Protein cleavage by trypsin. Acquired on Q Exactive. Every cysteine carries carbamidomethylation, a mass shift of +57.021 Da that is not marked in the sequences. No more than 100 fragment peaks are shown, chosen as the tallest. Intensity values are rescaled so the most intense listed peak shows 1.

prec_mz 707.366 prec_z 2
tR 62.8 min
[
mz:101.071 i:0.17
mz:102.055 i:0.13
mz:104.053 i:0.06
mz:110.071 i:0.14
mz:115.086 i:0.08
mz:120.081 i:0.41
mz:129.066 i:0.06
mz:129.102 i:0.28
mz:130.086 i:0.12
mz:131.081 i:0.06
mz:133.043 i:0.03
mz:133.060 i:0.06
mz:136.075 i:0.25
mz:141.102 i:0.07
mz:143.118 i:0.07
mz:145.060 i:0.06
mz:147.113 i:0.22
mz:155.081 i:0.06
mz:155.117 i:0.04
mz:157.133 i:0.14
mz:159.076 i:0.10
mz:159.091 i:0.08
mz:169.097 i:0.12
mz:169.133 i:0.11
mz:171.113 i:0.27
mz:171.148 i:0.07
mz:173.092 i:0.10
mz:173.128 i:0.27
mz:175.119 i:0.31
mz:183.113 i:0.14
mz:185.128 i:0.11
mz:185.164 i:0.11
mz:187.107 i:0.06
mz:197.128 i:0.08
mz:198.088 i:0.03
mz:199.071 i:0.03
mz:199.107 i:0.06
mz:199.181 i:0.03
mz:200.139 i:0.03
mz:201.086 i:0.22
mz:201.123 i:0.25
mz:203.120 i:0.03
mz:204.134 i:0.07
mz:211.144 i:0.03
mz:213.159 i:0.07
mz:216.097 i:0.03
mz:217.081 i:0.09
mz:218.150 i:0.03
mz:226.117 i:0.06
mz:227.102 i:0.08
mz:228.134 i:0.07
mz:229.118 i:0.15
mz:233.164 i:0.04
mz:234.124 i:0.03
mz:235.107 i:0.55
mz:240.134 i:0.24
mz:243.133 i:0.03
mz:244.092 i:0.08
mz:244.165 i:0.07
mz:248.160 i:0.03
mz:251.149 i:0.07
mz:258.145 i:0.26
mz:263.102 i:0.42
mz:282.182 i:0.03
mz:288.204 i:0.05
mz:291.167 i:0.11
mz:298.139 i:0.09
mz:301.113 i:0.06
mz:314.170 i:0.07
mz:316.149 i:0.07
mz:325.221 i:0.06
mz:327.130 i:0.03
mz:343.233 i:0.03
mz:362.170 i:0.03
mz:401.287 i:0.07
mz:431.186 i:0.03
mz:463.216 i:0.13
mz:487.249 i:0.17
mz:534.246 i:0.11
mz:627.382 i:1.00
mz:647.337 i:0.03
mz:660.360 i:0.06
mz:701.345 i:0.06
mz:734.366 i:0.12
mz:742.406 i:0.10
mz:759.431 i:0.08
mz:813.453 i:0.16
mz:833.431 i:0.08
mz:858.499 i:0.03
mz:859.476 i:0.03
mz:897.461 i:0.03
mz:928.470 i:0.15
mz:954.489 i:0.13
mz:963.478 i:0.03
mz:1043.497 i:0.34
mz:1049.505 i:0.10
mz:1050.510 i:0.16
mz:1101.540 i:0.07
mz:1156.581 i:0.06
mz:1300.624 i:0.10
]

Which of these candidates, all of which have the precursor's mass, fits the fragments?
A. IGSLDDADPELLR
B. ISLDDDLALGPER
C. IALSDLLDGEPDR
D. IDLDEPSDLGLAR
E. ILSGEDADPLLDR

A - IGSLDDADPELLR. Matched ions (b and y): 12 for A, 3 for B, 3 for C, 3 for D and 3 for E.

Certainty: 99%
Marked peaks: 175.119 -> y1 +R, 288.204 -> y2 +L, 401.287 -> y3 +L, 627.382 -> y5 +PE, 742.406 -> y6 +D, 813.453 -> y7 +A, 928.470 -> y8 +D, 1043.497 -> y9 +D, 1156.581 -> y10 +L, 1300.624 -> y12 +GS, 171.113 -> b2 +IG, 258.145 -> b3 +S, 240.134 -> b3-H2O, 143.118 -> a2, 298.139 -> SLD-H2O internal, 316.149 -> SLD internal, 102.055 -> E immonium